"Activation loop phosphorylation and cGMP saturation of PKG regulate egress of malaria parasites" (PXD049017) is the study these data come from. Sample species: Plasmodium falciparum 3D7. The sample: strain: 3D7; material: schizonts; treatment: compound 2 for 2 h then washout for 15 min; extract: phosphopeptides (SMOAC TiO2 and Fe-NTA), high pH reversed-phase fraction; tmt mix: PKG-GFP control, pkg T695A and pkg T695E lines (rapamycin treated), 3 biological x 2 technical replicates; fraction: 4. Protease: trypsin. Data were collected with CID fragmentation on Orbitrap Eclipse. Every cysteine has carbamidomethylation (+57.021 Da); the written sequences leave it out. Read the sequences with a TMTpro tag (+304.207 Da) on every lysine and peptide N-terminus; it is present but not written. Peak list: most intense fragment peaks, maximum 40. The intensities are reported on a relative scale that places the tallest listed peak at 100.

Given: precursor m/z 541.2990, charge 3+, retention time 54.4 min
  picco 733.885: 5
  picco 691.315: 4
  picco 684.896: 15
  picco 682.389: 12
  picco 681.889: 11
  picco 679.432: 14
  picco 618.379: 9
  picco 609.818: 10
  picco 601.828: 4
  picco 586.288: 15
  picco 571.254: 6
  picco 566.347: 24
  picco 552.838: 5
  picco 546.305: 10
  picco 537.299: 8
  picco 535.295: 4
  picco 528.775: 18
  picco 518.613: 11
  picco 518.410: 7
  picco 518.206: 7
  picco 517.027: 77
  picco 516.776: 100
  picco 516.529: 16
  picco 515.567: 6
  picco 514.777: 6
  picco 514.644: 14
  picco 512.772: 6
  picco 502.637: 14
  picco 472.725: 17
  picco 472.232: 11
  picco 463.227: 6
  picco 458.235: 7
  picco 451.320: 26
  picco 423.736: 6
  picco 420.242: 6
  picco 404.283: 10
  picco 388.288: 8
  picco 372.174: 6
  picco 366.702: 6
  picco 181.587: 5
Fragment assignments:
451.320 → y1
566.347 → y2
679.432 → y3
601.828 → y7^2+
420.242 → b1
372.174 → b3^2+
472.232 → b5^2+
528.775 → b6^2+
586.288 → b7^2+
514.777 → y6-H2O^2+
552.838 → y7-H3PO4^2+
366.702 → b4-H3PO4^2+
463.227 → b5-H2O^2+
537.299 → b7-H3PO4^2+
535.295 → p-H2O^3+
Match: DRS[Phospho]SLIDK
Estimated probability: 0.75
Runners-up: DRSS[Phospho]LIDK (prob. 0.20)
The doubt is over which residue is modified.
Protein: Uncharacterized protein (PF3D7_0308300, O77324) | Protein positions: 45-52 | Precursor neutral mass: 1620.875 Da